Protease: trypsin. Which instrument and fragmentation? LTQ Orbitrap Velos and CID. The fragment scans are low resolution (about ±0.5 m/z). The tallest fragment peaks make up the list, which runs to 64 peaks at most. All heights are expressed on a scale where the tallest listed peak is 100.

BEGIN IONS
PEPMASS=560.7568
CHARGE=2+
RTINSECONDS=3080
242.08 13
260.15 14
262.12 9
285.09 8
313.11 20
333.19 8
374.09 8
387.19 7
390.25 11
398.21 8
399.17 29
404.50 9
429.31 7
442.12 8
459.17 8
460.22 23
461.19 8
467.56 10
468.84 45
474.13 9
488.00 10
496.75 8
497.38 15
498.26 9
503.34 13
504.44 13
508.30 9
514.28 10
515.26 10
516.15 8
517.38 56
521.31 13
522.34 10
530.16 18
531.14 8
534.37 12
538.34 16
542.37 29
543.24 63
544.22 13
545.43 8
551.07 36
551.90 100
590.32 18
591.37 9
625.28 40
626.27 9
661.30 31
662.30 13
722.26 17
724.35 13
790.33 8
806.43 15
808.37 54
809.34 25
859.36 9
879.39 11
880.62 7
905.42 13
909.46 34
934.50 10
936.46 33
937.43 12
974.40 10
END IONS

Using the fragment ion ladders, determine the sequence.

With a charge of 2+, the precursor at m/z 560.7568 amounts to 1119.499 Da as a neutral molecule.

y series from the C-terminal end, starting value H2O + H+ (19.018):
y2 262.12: +243.10 = a gap that could be D + K/Q, or E + N, or G + W, or R + S
y3 399.17: +137.05 = H
y4 514.28: +115.11 = D
y5 661.30: +147.02 = F
y6 808.37: +147.07 = F
y7 879.39: +71.02 = A
y8 936.46: +57.07 = G
Subtracting the last y ion from MH+: 184.05 = a gap that could be A + L/I, or P + S

b-ion ladder, read starting at the N-terminus, from a single proton (1.007):
b? 242.08: +241.07 = a gap that could be K/Q + L/I
b? 313.11: +71.03 = A
b? 460.22: +147.11 = F
b? 722.26: +262.04 = a gap that could be D + F, or D + M(+15.99), or M + M, or V + Y
b? 859.36: +137.10 = H
b? 974.40: +115.04 = D
Remainder from the last b ion to MH+ minus water: 128.10 = K/Q

The steps fix <184.05>GAFFDHD(K/Q), where a mass stands for residues that they leave open.

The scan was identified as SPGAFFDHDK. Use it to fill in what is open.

184.05: SP, 184.085 by calculation
The peptide's calculated mass is 1119.499 Da.

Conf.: 0.99
Ions assigned:
mz,ion
551.90,parent-18^2
517.38,y9^2
808.37,y6
468.84,y8^2
936.46,y8
661.30,y5
399.17,y3
809.34,y6+i
460.22,b5
313.11,b4
722.26,b7
242.08,b3
662.30,y5+i
937.43,y8+i
879.39,y7
974.40,b9
514.28,y4
262.12,y2
859.36,b8
285.09,a4
461.19,b5+i
790.33,y6-18
442.12,b5-18